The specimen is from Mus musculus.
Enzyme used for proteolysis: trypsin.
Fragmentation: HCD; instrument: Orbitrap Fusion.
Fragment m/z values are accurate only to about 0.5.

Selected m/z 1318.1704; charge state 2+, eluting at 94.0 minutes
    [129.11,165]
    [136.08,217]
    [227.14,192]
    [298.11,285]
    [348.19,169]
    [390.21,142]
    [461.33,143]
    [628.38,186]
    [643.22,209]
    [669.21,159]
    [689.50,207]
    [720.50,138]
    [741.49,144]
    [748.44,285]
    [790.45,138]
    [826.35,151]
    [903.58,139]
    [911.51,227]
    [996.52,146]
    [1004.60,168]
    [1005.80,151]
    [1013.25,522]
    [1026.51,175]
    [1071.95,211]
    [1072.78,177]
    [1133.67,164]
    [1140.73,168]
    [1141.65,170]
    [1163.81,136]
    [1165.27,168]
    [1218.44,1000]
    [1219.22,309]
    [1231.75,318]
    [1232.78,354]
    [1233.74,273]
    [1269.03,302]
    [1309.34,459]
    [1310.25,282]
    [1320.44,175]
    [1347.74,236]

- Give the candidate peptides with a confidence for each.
  VTPEALHYDYVDVETLTSIVSAGR
Probability: 99%
Competing matches: n/a

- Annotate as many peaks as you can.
  immonium Y (136.08); b3 (298.11); y4 (390.21); y7 (689.50); a7 (720.50); b7 (748.44); y8 (790.45); y9 (903.58); b8 (911.51); y10 (1004.60); y18^2 (1013.25); b9 (1026.51); y11 (1133.67); y22^2 (1218.44); y12 (1232.78); y12+i (1233.74); y23^2 (1269.03); precursor-H2O^2 (1309.34); y13 (1347.74)

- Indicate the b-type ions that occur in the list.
  b3, b7, b8 and b9.

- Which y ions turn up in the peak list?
  y4, y7, y8, y9, y10, y11, y12, y13, y18, y22 and y23.

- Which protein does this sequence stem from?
  Actin filament-associated protein 1-like 1 (Afap1l1, Q8BZI0), residues 515 to 538.